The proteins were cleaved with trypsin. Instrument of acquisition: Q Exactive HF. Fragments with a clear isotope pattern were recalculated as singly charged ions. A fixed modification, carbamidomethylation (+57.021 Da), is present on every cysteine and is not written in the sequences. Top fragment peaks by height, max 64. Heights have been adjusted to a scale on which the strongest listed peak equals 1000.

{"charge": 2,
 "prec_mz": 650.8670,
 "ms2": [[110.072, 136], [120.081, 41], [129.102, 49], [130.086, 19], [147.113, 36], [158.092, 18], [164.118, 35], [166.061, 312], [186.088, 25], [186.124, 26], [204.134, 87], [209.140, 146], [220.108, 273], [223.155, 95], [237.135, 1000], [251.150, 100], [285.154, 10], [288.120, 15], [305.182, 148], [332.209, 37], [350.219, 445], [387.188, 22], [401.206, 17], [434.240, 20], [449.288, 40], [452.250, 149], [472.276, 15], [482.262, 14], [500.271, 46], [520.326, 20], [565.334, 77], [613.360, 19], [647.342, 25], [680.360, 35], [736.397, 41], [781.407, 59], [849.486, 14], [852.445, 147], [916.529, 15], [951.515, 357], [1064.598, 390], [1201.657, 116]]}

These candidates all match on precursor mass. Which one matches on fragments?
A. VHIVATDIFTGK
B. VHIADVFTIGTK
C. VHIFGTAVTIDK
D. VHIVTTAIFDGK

(A)

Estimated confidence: 0.99
Identified fragments:
110.072  immonium H
120.081  immonium F
129.102  y1-H2O
130.086  y1-NH3
147.113  y1
186.124  y2-H2O
204.134  y2
209.140  a2
223.155  HI-CO internal
237.135  b2
251.150  HI internal
288.120  ATD internal
305.182  y3
332.209  b3-H2O
350.219  b3
387.188  VATD internal
401.206  ATDI internal
434.240  y4-H2O
449.288  b4
452.250  y4
520.326  b5
565.334  y5
680.360  y6
736.397  b7
781.407  y7
849.486  b8
852.445  y8
951.515  y9
1064.598  y10
1201.657  y11